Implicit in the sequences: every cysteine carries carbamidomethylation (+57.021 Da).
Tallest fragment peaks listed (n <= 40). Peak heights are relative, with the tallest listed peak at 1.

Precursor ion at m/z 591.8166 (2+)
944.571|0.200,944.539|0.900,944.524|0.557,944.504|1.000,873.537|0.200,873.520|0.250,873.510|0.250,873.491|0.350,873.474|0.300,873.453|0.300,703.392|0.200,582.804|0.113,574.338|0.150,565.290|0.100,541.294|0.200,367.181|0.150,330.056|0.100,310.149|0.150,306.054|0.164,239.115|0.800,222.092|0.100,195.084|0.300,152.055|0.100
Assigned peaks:
574.338 → y5
873.474 → y8
944.524 → y9
541.294 → y10++
239.115 → b2
310.149 → b3
367.181 → b4
582.804 → precursor-H2O++
Rank 1: THAGIEQAISR (high)
Modified residues: none
Formula: C49H83N17O17
Mass error: +2.8 ppm
Matched intensity: 35%
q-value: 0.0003
Protein: Isocitrate lyase (aceA, P0A9G6)
Measured neutral mass: 1181.619 Da
Order not fixed by the main ion series: I5-E6, Q7-R11

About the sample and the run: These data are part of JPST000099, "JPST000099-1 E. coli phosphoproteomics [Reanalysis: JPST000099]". The sample was obtained from Escherichia coli. Peptides were produced with trypsin as the protease. Measurements were performed with TripleTOF 5600 as the instrument.